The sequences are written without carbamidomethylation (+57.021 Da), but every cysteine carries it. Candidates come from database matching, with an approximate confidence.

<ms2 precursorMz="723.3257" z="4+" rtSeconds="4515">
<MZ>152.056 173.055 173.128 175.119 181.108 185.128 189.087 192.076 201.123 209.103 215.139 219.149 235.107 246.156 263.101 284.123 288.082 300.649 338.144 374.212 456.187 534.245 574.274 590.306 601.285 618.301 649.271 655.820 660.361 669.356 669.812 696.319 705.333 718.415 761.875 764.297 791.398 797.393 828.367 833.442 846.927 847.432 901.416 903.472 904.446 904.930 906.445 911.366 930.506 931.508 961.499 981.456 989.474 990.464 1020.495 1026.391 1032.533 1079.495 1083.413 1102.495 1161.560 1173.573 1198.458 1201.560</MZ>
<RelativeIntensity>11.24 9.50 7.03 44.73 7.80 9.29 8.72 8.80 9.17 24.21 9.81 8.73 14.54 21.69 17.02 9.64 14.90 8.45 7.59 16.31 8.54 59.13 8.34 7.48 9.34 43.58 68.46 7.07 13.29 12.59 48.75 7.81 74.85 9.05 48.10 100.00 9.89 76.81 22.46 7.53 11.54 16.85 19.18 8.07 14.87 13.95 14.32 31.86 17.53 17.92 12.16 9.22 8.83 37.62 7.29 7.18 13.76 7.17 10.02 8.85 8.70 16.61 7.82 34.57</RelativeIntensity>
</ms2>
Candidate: RQMTTPADSNVHALAVDGDFDDCQAR, 99%
Modified residues: only the fixed ones
Monoisotopic mass: 2889.2770 Da
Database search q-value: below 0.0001
From protein: Threonine synthase (thrC, Q5LNY2)
Residues: 175-200
Organism: Ruegeria pomeroyi
Fragment assignments: 175.119 -> y(1); 246.156 -> y(2); 374.212 -> y(3); 534.245 -> y(4); 649.271 -> y(5); 764.297 -> y(6); 911.366 -> y(7); 456.187 -> y(7)++; 1026.391 -> y(8); 1083.413 -> y(9); 618.301 -> b(5); 901.416 -> b(8); 1102.495 -> b(10); 1201.560 -> b(11); 601.285 -> b(11)++; 669.812 -> b(12)++; 705.333 -> b(13)++; 761.875 -> b(14)++; 797.393 -> b(15)++; 846.927 -> b(16)++; 904.446 -> b(17)++; 990.464 -> b(19)++; 300.649 -> b(5)-H2O++; 981.456 -> b(19)-H2O++; 590.306 -> a(5); 1173.573 -> a(11); 173.055 -> int(DG); 181.108 -> int(HA-CO); 185.128 -> int(AL); 209.103 -> int(HA); 235.107 -> int(DF-CO); 263.101 -> int(DF); 284.123 -> int(PAD); 288.082 -> int(DGD); 847.432 -> b(16)++ M+1

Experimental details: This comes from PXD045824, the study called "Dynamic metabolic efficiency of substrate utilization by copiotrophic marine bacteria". Species listed for the study: Alteromonas macleodii and Ruegeria pomeroyi DSS-3. The sample: strain: DSS-3; material: cells; medium: glucose + acetate. The protein sample was treated with trypsin for digestion. Acquired on Orbitrap Fusion.